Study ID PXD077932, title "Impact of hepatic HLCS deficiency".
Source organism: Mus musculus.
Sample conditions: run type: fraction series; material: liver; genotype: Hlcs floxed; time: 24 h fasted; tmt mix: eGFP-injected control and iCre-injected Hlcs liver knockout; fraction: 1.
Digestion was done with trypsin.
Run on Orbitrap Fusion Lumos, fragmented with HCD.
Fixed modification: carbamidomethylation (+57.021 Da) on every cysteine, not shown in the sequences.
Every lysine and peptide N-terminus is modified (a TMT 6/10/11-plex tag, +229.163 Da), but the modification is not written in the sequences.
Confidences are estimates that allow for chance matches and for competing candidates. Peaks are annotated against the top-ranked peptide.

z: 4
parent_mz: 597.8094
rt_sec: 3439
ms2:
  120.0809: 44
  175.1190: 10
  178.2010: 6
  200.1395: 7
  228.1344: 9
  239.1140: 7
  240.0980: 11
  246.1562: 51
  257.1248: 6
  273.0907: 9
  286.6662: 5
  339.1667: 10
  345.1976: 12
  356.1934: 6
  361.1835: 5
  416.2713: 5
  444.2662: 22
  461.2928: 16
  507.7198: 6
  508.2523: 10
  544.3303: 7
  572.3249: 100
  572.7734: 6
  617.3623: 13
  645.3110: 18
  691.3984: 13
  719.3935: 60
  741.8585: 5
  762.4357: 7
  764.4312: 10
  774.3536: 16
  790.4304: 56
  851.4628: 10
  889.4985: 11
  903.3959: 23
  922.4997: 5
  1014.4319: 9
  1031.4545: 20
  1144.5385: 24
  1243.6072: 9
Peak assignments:
| m/z | ion |
|---|---|
| 175.12 | y_1 +R |
| 246.16 | y_2 +A |
| 361.18 | y_3 +D |
| 508.25 | y_4 +F |
| 645.31 | y_5 +H |
| 774.35 | y_6 +E |
| 903.40 | y_7 +E |
| 1031.45 | y_8 +Q |
| 1144.54 | y_9 +L |
| 572.77 | y_9^2 |
| 1243.61 | y_10 +V |
| 345.20 | b_1 +D |
| 444.27 | b_2 +V |
| 572.32 | b_3 +Q |
| 719.39 | b_4 +F |
| 790.43 | b_5 +A |
| 889.50 | b_6 +V |
| 1014.43 | y_8-NH3 |
| 507.72 | y_8-NH3^2 |
| 741.86 | y_12-NH3^2 |
| 416.27 | a_2 |
| 544.33 | a_3 |
| 691.40 | a_4 |
| 762.44 | a_5 |
| 200.14 | internal VQ-CO |
| 228.13 | internal VQ |
| 257.12 | internal QQ |
| 356.19 | internal VQQ |
| 120.08 | imm(F) |
Interpretation: DVQFAVQQVLQEEHFDAR
Confidence in the match: high
Next best: none
Matched intensity: 85%
Protein match: Acylamino-acid-releasing enzyme (Apeh, Q8R146)
Taxon: Mus musculus
Neutral mass: 2387.208 Da
Order not fixed by the main ion series: none